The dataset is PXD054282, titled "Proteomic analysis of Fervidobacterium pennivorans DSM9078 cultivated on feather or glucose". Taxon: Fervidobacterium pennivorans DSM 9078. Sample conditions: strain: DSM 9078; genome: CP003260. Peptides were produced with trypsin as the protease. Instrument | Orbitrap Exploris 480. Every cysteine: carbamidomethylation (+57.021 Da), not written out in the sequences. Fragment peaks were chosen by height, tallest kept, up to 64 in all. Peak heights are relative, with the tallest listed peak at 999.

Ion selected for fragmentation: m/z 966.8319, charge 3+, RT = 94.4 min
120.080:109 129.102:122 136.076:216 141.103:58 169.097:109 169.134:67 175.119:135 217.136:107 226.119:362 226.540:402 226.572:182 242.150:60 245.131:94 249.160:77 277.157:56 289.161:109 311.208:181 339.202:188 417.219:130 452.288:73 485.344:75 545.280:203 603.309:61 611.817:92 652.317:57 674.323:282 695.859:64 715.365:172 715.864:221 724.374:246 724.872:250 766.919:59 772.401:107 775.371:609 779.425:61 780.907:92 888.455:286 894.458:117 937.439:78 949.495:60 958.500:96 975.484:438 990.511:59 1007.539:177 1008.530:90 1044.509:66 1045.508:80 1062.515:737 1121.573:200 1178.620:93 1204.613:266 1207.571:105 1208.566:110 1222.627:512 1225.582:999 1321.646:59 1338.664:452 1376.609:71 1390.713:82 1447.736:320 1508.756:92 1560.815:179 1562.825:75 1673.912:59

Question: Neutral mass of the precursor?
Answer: 2897.474 Da. Working: subtract the proton mass 1.00728 from the m/z, then multiply by 3.

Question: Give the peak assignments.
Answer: imm. Y at 136.076; internal PA-CO at 141.103; internal PA at 169.097; y(1) at 175.119; a(2) at 217.136; internal PAG at 226.119; internal AGI at 242.150; b(2) at 245.131; internal IY-CO at 249.160; internal IY at 277.157; y(2) at 289.161; internal PAGI at 339.202; y(3) at 417.219; internal PAGII at 452.288; y(4) at 545.280; b(11)-NH3 2+ at 603.309; b(11) 2+ at 611.817; y(5) at 674.323; b(13) 2+ at 695.859; b(14)-H2O 2+ at 715.365; b(14)-NH3 2+ at 715.864; b(14) 2+ at 724.374; b(14) 2+ iso1 at 724.872; b(15)-NH3 2+ at 772.401; y(6) at 775.371; b(7) at 779.425; b(15) 2+ at 780.907; y(7) at 888.455; b(8) at 894.458; y(8) at 975.484; b(9)-NH3 at 990.511; b(9) at 1007.539; y(9)-H2O at 1044.509; y(9)-H2O iso1 at 1045.508; y(9) at 1062.515; b(10) at 1121.573; b(11)-H2O at 1204.613; y(10)-H2O at 1207.571; y(10)-NH3 at 1208.566; b(11) at 1222.627; y(10) at 1225.582; y(11)-NH3 at 1321.646; y(11) at 1338.664; b(13) at 1390.713; b(14) at 1447.736; y(13) at 1508.756; b(15) at 1560.815; b(16) at 1673.912

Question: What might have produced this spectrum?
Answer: LMVNIAHDINTPAGIIYSSLTEQQNR, probability 99%

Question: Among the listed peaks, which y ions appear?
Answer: y1, y2, y3, y4, y5, y6, y7, y8, y9, y10, y11 and y13.